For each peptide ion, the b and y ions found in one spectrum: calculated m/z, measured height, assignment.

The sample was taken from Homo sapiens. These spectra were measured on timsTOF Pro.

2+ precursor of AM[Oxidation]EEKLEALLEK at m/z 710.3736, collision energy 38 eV
219.080 16 b2
276.155 69 y2
348.122 66 b3
389.239 69 y3
477.165 31 b4
502.324 50 y4
573.361 100 y5
605.260 28 b5
702.403 49 y6
718.344 9 b6
815.487 74 y7
847.387 40 b7
918.424 56 b8
943.582 85 y8
1031.508 55 b9
1072.625 48 y9
1144.592 27 b10
1201.667 23 y10
1273.634 17 b11

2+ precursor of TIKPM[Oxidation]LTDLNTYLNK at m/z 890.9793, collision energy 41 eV
261.156 100 y2
343.234 91 b3
374.240 16 y3
537.303 61 y4
638.351 89 y5
700.406 70 b6
752.394 75 y6
865.478 63 y7
980.505 55 y8
1081.552 26 y9
1143.608 53 b10
1194.636 13 y10
1438.725 78 y12
1634.846 13 b14

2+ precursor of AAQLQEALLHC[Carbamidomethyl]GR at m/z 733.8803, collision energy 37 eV
232.140 44 y2
271.140 66 b3
384.224 28 b4
392.171 91 y3
512.283 11 b5
529.230 79 y4
641.325 49 b6
642.314 100 y5
712.362 23 b7
755.398 25 y6
825.446 40 b8
826.435 69 y7
938.531 29 b9
955.478 52 y8
1083.536 28 y9
1196.620 32 y10
1324.679 6 y11

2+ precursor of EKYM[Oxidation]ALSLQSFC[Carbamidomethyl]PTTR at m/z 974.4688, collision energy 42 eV
258.145 64 b2
276.167 54 y2
421.208 11 b3
474.267 51 y4
634.298 69 y5
639.281 12 b5
752.365 51 b6
781.366 70 y6
839.397 30 b7
868.398 50 y7
952.481 100 b8
996.457 57 y8
1109.541 12 y9
1196.573 48 y10
1474.671 51 b12

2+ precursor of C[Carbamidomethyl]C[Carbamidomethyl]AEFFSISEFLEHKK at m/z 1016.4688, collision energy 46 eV
275.208 69 y2
321.069 50 b2
392.106 74 b3
412.267 46 y3
521.148 48 b4
541.309 50 y4
654.393 52 y5
668.217 100 b5
801.462 43 y6
815.285 36 b6
902.317 53 b7
930.504 21 y7
1015.401 67 b8
1017.536 94 y8
1130.620 34 y9
1217.652 17 y10
1364.721 41 y11
1511.789 11 y12

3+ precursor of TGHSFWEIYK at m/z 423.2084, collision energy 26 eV
310.176 100 y2
383.167 58 b4
423.260 95 y3
530.236 48 b5
552.303 12 y4
738.382 57 y5
845.358 12 b7

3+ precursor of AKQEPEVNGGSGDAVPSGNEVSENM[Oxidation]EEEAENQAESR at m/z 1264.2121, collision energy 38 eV
704.332 12 y6
782.404 54 b7
833.375 78 y7
904.412 53 y8
1176.480 100 y21++
1439.676 38 b15
1505.116 31 y29++

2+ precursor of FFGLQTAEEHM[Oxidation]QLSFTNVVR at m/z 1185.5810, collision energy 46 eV
352.166 52 b3
373.256 55 y3
588.346 67 y5
593.308 100 b5
694.356 19 b6
735.415 59 y6
822.447 90 y7
894.436 71 b8
1023.478 97 b9
1063.589 22 y9
1160.537 60 b10

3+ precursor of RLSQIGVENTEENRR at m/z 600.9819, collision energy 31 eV
223.135 46 y3++
270.192 22 b2
287.656 19 y4++
299.687 11 b5++
328.198 21 b6++
331.220 23 y2
352.178 16 y5++
357.224 26 b3
377.732 20 b7++
402.702 27 y6++
442.253 7 b8++
445.263 7 y3
459.723 55 y7++
485.283 100 b4
499.275 10 b9++
524.244 18 y8++
549.799 51 b10++
573.779 28 y9++
574.306 27 y4
598.367 37 b5
602.289 50 y10++
655.389 67 b6
658.831 23 y11++
703.348 26 y5
722.861 19 y12++
754.457 58 b7
766.377 29 y13++
804.396 4 y6
813.913 21 b14++
822.919 98 y14++
883.500 47 b8
918.439 33 y7
997.543 26 b9
1047.481 3 y8
1098.590 20 b10
1203.571 8 y10
1227.633 13 b11
1356.675 18 b12

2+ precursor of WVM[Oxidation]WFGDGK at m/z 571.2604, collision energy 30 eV
204.134 61 y2
286.155 69 b2
376.183 90 y4
433.190 36 b3
523.251 74 y5
709.330 47 y6
766.338 30 b5
856.366 100 y7
955.434 18 y8

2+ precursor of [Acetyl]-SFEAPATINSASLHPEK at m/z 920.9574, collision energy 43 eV
277.118 70 b2
373.208 94 y3
406.161 100 b3
477.198 41 b4
510.267 66 y4
574.251 65 b5
645.288 40 b6
710.383 85 y6
746.336 47 b7
781.420 58 y7
868.452 83 y8
973.463 23 b9
982.495 66 y9
1095.579 13 y10
1267.664 26 y12
1364.717 48 y13
1435.754 44 y14

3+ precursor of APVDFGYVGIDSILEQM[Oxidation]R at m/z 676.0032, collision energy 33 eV
268.166 30 b3
322.154 57 y2
579.255 40 y4
587.282 80 b6
692.340 100 y5
849.414 99 b8
892.456 50 y7
906.436 13 b9
1007.483 45 y8
1221.579 27 b12

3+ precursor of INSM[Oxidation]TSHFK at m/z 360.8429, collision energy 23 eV
294.181 73 y2
315.166 35 b3
427.197 69 y7++
431.240 100 y3
518.272 45 y4
766.355 13 y6

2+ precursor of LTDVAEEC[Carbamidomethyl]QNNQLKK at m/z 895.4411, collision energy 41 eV
330.166 60 b3
429.234 73 b4
500.271 93 b5
516.350 100 y4
629.314 62 b6
630.393 49 y5
744.436 64 y6
758.357 67 b7
872.495 67 y7
918.387 47 b8
1032.526 77 y8
1046.446 37 b9
1161.568 75 y9
1290.611 15 y10
1361.648 71 y11
1575.743 27 y13